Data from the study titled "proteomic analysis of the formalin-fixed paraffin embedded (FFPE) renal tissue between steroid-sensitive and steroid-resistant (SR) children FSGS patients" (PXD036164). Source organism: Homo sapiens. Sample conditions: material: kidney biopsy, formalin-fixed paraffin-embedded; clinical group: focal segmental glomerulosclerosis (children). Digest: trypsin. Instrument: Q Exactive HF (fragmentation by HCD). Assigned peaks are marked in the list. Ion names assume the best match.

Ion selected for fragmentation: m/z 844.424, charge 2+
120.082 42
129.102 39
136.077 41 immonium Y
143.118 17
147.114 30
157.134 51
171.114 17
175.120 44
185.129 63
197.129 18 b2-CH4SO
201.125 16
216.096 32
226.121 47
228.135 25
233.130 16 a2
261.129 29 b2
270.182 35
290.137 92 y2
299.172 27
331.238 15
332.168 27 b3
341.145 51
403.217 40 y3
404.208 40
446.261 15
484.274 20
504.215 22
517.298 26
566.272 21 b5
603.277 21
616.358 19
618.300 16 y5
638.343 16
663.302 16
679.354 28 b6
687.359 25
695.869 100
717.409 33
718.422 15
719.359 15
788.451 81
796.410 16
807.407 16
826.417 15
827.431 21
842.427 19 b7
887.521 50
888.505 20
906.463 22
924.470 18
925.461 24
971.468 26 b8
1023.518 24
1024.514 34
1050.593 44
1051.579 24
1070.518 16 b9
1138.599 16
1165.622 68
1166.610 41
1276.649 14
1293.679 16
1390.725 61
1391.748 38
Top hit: M[+15.9949]LAAYLYEVSQLK[+27.9949]D - 90%
Modified residues: oxidation on M1 and formylation on K13; Chemical formula: C76H118N16O25S; Calculated monoisotopic mass: 1686.8175 Da; Explained intensity: 20%; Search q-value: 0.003; Protein match: Cytosolic non-specific dipeptidase (CNDP2, Q96KP4); Organism: Homo sapiens; Measured neutral mass: 1686.833 Da; Stretches of unproven order: M1-L2, A4-Y5, S10-Q11, K13-D14